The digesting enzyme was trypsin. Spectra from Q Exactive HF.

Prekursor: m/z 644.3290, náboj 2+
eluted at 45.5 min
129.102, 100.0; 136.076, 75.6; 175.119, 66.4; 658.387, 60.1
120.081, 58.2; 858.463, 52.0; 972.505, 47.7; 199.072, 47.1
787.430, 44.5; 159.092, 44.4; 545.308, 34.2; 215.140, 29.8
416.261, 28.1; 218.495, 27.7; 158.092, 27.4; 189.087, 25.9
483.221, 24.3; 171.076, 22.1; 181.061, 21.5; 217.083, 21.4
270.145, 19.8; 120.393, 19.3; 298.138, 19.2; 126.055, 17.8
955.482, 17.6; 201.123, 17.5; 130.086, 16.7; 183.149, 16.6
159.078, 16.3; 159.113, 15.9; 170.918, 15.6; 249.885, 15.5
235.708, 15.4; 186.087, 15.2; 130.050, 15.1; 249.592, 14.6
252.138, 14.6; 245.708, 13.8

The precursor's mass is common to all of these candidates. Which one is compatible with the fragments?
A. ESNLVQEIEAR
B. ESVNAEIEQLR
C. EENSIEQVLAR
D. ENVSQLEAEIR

Selected: B, ESVNAEIEQLR.

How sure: 99%
Peak assignments: y1-NH3 at 158.092 | y1 at 175.119 | int(NA) at 186.087 | a2 at 189.087 | b2-H2O at 199.072 | b2 at 217.083 | b3-H2O at 298.138 | y3 at 416.261 | b5-H2O at 483.221 | y4 at 545.308 | y5 at 658.387 | y6 at 787.430 | y7 at 858.463 | y8-NH3 at 955.482 | y8 at 972.505